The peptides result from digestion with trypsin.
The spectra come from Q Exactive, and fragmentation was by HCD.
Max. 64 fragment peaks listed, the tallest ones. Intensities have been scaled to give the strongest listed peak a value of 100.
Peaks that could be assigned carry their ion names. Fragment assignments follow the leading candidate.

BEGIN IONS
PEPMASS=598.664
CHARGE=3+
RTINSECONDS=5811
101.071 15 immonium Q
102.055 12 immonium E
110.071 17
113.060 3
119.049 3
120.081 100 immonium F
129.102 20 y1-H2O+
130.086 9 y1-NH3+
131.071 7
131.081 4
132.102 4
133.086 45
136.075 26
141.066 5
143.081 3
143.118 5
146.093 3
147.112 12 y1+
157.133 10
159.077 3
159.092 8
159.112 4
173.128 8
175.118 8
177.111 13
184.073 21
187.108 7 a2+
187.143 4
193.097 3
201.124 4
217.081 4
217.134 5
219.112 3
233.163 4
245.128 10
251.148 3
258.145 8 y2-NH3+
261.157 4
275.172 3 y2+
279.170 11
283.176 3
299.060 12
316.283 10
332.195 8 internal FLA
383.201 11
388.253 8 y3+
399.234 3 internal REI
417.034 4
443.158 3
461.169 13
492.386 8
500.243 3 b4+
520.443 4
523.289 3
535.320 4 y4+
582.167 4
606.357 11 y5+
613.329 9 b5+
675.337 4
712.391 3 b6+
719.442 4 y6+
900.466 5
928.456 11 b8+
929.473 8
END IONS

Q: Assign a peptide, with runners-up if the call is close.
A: VDREIVSEFLAFIQK 99%